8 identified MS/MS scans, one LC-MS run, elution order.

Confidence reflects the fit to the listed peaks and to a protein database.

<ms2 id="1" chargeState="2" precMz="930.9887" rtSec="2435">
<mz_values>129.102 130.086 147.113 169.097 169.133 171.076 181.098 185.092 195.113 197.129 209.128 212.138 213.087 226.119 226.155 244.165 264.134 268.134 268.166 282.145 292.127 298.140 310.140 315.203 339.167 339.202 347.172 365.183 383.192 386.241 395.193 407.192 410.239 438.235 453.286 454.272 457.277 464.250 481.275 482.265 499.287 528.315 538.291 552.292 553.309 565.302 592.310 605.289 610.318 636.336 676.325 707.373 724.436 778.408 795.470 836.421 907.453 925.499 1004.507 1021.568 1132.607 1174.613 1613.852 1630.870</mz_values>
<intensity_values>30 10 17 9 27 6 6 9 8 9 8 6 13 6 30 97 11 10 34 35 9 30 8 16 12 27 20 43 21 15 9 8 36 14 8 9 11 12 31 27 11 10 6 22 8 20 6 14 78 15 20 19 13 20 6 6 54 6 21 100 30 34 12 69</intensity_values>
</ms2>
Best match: ETPPSTVQPEAPVAAAAPK
Chance of being right: 99%
Also possible: none
Modified residues: none | Elemental formula: C82H133N21O28 | Calculated monoisotopic mass: 1859.9629 Da | Precursor error: -0.0 ppm | Explained intensity: 63% | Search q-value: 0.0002 | Protein match: Dihydrolipoamide acetyltransferase component of pyruvate dehydrogenase complex (BG04_1355, A0A0B6AQP5) | Measured neutral mass: 1859.963 Da | Order not fixed by the main ion series: E1-T2, P3-Q8, P9-E10, P12-V13
Annotation: 1021.568: y(11), 244.165: y(2), 610.318: PPSTVQ internal, 1630.870: y(17), 410.239: PVAAA internal, 282.145: PPS internal, 268.166: APV internal, 481.275: PVAAAA internal, 1132.607: y(12)-17, 226.155: y(2)-18, 298.140: PEA internal, 129.102: y(1)-18, 482.265: PPSTV internal, 339.202: APVA internal, 383.192: TPPS internal, 565.302: PEAPVA internal, 147.113: y(1), 315.203: y(3), 386.241: y(4), 724.436: y(8), 213.087: b(2)-18, 1613.852: y(17)-17, 264.134: PPS-18 internal, 457.277: y(5), 528.315: y(6), 130.086: y(1)-17, 395.193: PEAP internal, 310.140: b(3)-18, 407.192: b(4)-18, 795.470: y(9)

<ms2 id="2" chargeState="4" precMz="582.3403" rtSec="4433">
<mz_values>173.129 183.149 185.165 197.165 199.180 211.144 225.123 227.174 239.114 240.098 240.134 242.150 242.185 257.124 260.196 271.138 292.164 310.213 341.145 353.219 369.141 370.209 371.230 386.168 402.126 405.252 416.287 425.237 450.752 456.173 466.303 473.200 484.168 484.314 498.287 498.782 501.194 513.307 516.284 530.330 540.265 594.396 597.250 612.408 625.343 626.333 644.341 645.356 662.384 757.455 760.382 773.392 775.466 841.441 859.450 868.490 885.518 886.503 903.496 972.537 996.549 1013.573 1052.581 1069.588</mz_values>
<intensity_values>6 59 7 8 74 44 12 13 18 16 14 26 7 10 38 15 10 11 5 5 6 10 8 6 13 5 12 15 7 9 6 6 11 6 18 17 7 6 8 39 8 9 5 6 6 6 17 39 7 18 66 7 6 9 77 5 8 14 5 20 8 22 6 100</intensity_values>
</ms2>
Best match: ILQQYKIEKLPLVDDNGVLK
Chance of being right: 90%
Also possible: none
Modified residues: none | Elemental formula: C107H180N26O31 | Calculated monoisotopic mass: 2325.3308 Da | Precursor error: +0.6 ppm | Explained intensity: 69% | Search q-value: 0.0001 | Protein match: Inosine-5'-monophosphate dehydrogenase (guaB, A0A0B6AHX8) | Measured neutral mass: 2325.332 Da | Order not fixed by the main ion series: Q3-L10, G17-V18, L19-K20
Annotation: 1069.588: y(10), 859.450: y(8), 199.180: a(2), 760.382: y(7), 183.149: LP-28 internal, 211.144: LP internal, 530.330: y(5), 645.356: y(6), 260.196: y(2), 242.150: LQ internal, 972.537: y(9), 271.138: NGV internal, 425.237: PLVD internal, 402.126: DDNG internal, 227.174: b(2), 416.287: y(4), 310.213: PLV internal, 292.164: YK internal, 257.124: QQ internal, 370.209: LQQ internal, 841.441: y(8)-18, 371.230: KIE internal, 540.265: PLVDD internal, 242.185: y(2)-18, 484.314: IEKL internal, 775.466: b(13)-17(2+), 386.168: DNGV internal, 513.307: y(5)-17, 353.219: KIE-18 internal, 405.252: YKI internal

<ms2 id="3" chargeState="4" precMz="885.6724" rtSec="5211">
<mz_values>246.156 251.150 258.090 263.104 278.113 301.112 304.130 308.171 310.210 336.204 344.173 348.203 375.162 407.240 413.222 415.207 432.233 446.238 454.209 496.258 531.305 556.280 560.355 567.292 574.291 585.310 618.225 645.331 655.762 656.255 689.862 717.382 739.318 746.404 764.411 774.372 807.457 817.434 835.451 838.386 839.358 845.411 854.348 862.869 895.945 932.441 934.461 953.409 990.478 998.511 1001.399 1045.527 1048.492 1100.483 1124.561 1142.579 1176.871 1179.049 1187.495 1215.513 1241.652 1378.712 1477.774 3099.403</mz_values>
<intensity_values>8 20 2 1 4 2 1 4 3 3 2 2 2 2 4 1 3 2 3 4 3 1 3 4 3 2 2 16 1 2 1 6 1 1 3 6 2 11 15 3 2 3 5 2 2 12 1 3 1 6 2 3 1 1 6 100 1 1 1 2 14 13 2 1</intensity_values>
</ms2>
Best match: LHPLVCTAYNADFDGDQMAVHVPLSAEAQAEAR
Chance of being right: 99%
Also possible: none
Modified residues: none | Elemental formula: C153H235N43O50S2 | Calculated monoisotopic mass: 3538.6609 Da | Precursor error: -0.1 ppm | Explained intensity: 81% | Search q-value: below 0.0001 | Protein match: DNA-directed RNA polymerase subunit beta' (rpoC, A0A0B6AHY8) | Measured neutral mass: 3538.660 Da | Order not fixed by the main ion series: L1-H2, L4-V5, C6-T7, N10-A11, D12-D14, G15-A19, A30-E31, A32-R33
Annotation: 1142.579: y(11), 251.150: b(2), 645.331: y(6), 835.451: b(8), 1241.652: y(12), 1378.712: y(13), 932.441: y(9), 817.434: b(8)-18, 246.156: y(2), 774.372: y(7), 998.511: b(9), 1124.561: y(11)-18, 278.113: YN internal, 413.222: PLVC internal, 308.171: AVH internal, 1045.527: y(10), 560.355: b(5), 310.210: PLV internal, 574.291: y(5), 336.204: VHV internal, 764.411: b(7), 845.411: y(8), 446.238: y(4), 807.457: a(8), 407.240: AVHV internal, 895.945: y(17)-17(2+), 585.310: PLVCTA internal, 1477.774: y(14), 301.112: NAD internal, 348.203: b(3), 990.478: y(19)(2+), 746.404: b(7)-18, 1179.049: y(22)(2+), 263.104: DF internal, 304.130: VCT internal, 556.280: y(5)-18, 689.862: y(13)(2+)

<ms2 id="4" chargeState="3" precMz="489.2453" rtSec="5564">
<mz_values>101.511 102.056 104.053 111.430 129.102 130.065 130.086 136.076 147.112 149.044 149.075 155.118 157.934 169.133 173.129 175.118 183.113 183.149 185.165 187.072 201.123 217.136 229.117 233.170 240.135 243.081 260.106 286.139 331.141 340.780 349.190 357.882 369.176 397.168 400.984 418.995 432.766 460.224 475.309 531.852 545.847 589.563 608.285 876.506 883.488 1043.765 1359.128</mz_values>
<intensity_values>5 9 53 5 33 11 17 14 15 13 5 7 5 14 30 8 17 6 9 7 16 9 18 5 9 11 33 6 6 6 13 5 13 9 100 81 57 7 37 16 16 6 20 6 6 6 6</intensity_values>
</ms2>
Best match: MQEGVLSLMQMAK
Chance of being right: 90%
Also possible: none
Modified residues: none | Elemental formula: C61H108N16O19S3 | Calculated monoisotopic mass: 1464.7139 Da | Precursor error: +0.1 ppm | Explained intensity: 29% | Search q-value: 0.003 | Protein match: Acetyl-coenzyme A carboxylase carboxyl transferase subunit beta (accD, A0A0B6AWI5) | Measured neutral mass: 1464.714 Da | Order not fixed by the main ion series: M1-Q2, E3-L8, M9-Q10, M11-A12
Annotation: 104.053: immonium M, 260.106: b(2), 129.102: y(1)-18, 608.285: y(5), 130.086: y(1)-17, 201.123: y(2)-17, 147.112: y(1), 349.190: y(3), 243.081: b(2)-17, 102.056: immonium E, 460.224: y(4)-17, 331.141: QMA internal, 286.139: EGV internal

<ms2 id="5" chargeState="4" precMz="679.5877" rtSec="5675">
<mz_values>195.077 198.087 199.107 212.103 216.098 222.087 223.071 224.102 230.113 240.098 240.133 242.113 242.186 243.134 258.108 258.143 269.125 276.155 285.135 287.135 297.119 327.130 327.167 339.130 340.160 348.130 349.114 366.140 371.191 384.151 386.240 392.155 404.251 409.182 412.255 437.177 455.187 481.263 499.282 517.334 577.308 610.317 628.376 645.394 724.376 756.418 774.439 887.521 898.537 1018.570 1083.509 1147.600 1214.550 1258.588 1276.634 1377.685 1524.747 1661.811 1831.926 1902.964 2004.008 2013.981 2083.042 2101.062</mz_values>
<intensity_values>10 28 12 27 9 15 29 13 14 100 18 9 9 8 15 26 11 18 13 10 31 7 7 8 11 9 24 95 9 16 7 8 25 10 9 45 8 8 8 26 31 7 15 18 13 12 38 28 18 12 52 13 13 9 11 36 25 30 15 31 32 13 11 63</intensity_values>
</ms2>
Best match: EQGSAAAPTAGLHFTEEMLEQLKEK
Chance of being right: 99%
Also possible: none
Modified residues: none | Elemental formula: C117H187N31O41S | Calculated monoisotopic mass: 2714.3221 Da | Precursor error: -0.2 ppm | Explained intensity: 63% | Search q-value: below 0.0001 | Protein match: S-adenosylmethionine:tRNA ribosyltransferase-isomerase (queA, A0A0B6AWG2) | Measured neutral mass: 2714.322 Da | Order not fixed by the main ion series: E1-Q2, G3-A7, G11-L12, E24-K25
Annotation: 240.098: b(2)-18, 2101.062: y(18), 774.439: y(6), 1377.685: y(11), 2004.008: y(17), 577.308: PTAGLH internal, 297.119: b(3)-18, 1902.964: y(16), 1661.811: y(13), 887.521: y(7), 198.087: GSA-18 internal, 258.143: y(2)-18, 517.334: y(4), 404.251: y(3), 1524.747: y(12), 276.155: y(2), 240.133: AAP internal, 645.394: y(5), 384.151: b(4)-18, 1831.926: y(15), 258.108: b(2), 628.376: y(5)-17, 230.113: a(2), 285.135: HF internal, 1147.600: y(9), 756.418: y(6)-18, 1018.570: y(8), 199.107: PT internal, 2083.042: y(18)-18, 1276.634: y(10), 287.135: a(3), 371.191: LEQ internal, 242.186: LK internal, 216.098: GSA internal, 455.187: b(5)-18, 243.134: LE internal, 327.167: PTAG internal, 386.240: y(3)-18

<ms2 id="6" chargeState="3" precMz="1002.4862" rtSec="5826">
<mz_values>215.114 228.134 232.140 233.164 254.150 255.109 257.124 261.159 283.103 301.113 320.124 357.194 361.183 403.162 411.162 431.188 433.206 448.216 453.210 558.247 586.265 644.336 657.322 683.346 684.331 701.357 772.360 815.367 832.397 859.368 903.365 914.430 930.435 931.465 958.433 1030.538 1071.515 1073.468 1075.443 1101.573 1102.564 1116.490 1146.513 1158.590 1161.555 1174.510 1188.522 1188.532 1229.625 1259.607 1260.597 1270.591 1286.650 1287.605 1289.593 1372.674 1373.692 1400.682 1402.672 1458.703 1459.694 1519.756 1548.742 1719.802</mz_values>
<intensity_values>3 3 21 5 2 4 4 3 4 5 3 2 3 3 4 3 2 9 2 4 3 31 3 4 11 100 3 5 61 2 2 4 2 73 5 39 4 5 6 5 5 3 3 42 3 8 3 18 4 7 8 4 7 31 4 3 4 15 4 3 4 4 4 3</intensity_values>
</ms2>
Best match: ITDWDDRNTAVLFGDGAGAVVMGPVSEGR
Chance of being right: 99%
Also possible: none
Modified residues: none | Elemental formula: C129H201N37O44S | Calculated monoisotopic mass: 3004.4349 Da | Precursor error: +0.6 ppm | Explained intensity: 82% | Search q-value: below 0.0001 | Protein match: Beta-ketoacyl-[acyl-carrier-protein] synthase III (fabH, A0A0B6AMK1) | Measured neutral mass: 3004.437 Da | Order not fixed by the main ion series: I1-A10, G14-D15, P24-V25, G28-R29
Annotation: 701.357: y(7), 931.465: y(9), 832.397: y(8), 1158.590: y(12), 1030.538: y(10), 644.336: y(6), 1287.605: b(11), 232.140: y(2), 1188.532: b(10), 1400.682: b(12), 684.331: y(7)-17, 448.216: y(4), 1286.650: y(14), 1259.607: a(11), 1101.573: y(11), 815.367: y(8)-17, 301.113: GDGA internal, 233.164: LF-28 internal, 1459.694: y(16) iso1, 257.124: GAGA internal, 683.346: y(7)-18, 914.430: y(9)-17, 1229.625: y(13), 1719.802: b(15), 320.124: FGD internal, 431.188: y(4)-17, 228.134: GAV internal, 361.183: y(3), 261.159: LF internal, 215.114: y(2)-17, 403.162: TDW internal, 1458.703: y(16), 433.206: LFGD internal, 254.150: GPV internal

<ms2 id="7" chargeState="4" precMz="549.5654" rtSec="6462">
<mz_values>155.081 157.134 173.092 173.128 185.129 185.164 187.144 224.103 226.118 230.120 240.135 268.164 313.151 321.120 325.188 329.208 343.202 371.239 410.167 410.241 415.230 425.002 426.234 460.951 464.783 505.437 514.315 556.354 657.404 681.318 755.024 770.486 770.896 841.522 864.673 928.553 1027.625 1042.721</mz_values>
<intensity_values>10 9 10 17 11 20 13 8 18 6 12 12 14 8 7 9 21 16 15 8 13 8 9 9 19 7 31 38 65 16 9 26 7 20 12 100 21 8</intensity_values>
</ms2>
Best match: DGPSAGITIATALVSALTGKPVR
Chance of being right: 90%
Also possible: none
Modified residues: none | Elemental formula: C96H167N27O31 | Calculated monoisotopic mass: 2194.2321 Da | Precursor error: +0.2 ppm | Explained intensity: 66% | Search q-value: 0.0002 | Protein match: Lon protease (lon, A0A0B6ALU0) | Measured neutral mass: 2194.232 Da | Order not fixed by the main ion series: D1-L13, G19-K20, P21-R23
Annotation: 928.553: y(9), 657.404: y(6), 556.354: y(5), 514.315: y(10)(2+), 770.486: y(7), 1027.625: y(10), 841.522: y(8), 464.783: y(9)(2+), 371.239: y(3), 681.318: b(8)-18, 410.167: b(5)-18, 313.151: GPSA internal, 185.129: IA internal, 155.081: GP internal, 173.092: AT internal, 329.208: y(6)(2+), 157.134: IA-28 internal, 426.234: PSAGI internal

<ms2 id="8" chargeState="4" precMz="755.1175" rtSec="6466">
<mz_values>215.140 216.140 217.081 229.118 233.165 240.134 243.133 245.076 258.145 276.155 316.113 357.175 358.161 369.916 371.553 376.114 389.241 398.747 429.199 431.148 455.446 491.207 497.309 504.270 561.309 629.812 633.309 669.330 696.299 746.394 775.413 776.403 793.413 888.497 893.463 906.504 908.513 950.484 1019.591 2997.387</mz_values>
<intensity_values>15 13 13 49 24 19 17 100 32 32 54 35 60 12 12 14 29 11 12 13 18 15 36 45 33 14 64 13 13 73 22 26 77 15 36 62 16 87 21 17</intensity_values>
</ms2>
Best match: LQDVHTVILDEADEMLNMGFIEDIEK
Chance of being right: 90%
Also possible: none
Modified residues: none | Elemental formula: C131H209N31O46S2 | Calculated monoisotopic mass: 3016.4409 Da | Precursor error: -0.0 ppm | Explained intensity: 75% | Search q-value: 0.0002 | Protein match: DEAD-box ATP-dependent RNA helicase CshA (cshA, A0A0B6AW52) | Measured neutral mass: 3016.441 Da | Order not fixed by the main ion series: L1-D3, V4-V7, D10-M18, E25-K26
Annotation: 245.076: DE internal, 950.484: y(8), 793.413: b(7), 746.394: y(6), 633.309: y(5), 906.504: b(8), 358.161: LDE internal, 316.113: DEA internal, 229.118: LD internal, 504.270: y(4), 893.463: y(7), 357.175: b(3), 258.145: y(2)-18, 276.155: y(2), 389.241: y(3), 775.413: b(7)-18, 1019.591: b(9), 243.133: IE internal, 215.140: IE-28 internal, 888.497: b(8)-18, 217.081: DE-28 internal, 429.199: LDEA internal

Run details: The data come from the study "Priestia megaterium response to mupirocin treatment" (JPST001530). Source species: Priestia megaterium NBRC 15308 = ATCC 14581. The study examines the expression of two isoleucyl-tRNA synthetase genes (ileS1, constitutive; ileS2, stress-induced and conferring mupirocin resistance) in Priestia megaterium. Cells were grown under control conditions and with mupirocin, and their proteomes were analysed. The sample: strain: NBRC 15308 (ATCC 14581). Cleavage enzyme: trypsin. These spectra were measured on Q Exactive.